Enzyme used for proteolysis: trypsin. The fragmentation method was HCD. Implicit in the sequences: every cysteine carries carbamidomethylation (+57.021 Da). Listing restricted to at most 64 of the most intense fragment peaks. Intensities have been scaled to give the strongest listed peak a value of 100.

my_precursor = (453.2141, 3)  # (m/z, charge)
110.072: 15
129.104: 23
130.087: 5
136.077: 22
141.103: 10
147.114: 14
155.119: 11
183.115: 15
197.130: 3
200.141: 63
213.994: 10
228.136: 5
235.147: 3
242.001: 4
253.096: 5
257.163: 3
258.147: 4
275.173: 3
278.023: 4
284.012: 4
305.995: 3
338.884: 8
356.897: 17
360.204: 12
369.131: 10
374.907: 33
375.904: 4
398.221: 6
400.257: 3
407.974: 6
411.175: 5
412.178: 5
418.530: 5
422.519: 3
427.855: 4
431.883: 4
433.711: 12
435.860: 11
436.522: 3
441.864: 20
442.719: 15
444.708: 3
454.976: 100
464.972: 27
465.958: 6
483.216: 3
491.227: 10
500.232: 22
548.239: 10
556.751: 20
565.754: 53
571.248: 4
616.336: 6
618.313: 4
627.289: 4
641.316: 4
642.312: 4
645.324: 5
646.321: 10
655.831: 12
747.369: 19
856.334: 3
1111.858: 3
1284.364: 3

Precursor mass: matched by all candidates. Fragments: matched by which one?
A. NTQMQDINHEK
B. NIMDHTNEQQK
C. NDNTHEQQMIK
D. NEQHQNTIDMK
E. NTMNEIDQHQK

Selected: B, NIMDHTNEQQK. Ion types: b and y; matched: 1 for A, 8 for B, 1 for C, 2 for D and 2 for E.

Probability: 0.99
Identified fragments: 200.141 a2; 565.754 y9^2; 129.104 y1-18; 500.232 y8^2; 556.751 y9-18^2; 747.369 y6; 442.719 y7^2; 110.072 imm H; 147.114 y1; 433.711 y7-18^2; 491.227 y8-18^2; 646.321 y5; 130.087 y1-17; 228.136 b2; 258.147 y2-17; 275.173 y2; 257.163 y2-18